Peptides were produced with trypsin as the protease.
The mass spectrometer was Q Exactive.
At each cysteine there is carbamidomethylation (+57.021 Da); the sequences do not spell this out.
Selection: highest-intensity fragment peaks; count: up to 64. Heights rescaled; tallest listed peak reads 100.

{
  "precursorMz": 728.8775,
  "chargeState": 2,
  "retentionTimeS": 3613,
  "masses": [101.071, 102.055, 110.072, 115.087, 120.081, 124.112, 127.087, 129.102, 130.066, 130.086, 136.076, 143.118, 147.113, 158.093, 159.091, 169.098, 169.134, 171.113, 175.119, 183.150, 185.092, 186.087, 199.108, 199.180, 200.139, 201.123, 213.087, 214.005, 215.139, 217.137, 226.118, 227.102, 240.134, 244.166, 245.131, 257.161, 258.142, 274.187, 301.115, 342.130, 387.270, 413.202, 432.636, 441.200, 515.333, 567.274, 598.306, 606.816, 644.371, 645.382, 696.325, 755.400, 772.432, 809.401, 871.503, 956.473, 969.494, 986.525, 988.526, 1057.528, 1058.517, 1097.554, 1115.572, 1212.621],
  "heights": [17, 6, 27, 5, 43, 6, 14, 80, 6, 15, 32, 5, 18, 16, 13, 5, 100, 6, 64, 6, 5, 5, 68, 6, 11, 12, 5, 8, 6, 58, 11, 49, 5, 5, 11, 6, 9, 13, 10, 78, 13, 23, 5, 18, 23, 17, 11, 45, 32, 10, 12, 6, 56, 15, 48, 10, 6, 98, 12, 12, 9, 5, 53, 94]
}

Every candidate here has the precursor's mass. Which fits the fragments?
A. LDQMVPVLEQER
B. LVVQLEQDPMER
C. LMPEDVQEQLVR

The answer is C. Matches among the b and y ions: 1 for A, 1 for B and 12 for C.

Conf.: near certain
Peak annotations:
- 175.119: y1 +R
- 274.187: y2 +V
- 387.270: y3 +L
- 515.333: y4 +Q
- 644.371: y5 +E
- 772.432: y6 +Q
- 871.503: y7 +V
- 986.525: y8 +D
- 1115.572: y9 +E
- 1212.621: y10 +P
- 606.816: y10^2+
- 245.131: b2 +LM
- 158.093: y1-NH3
- 257.161: y2-NH3
- 755.400: y6-NH3
- 969.494: y8-NH3
- 1097.554: y9-H2O
- 598.306: y10-NH3^2+
- 217.137: a2
- 199.108: internal PE-CO
- 227.102: internal PE
- 342.130: internal PED
- 441.200: internal PEDV
- 101.071: imm Q
- 102.055: imm E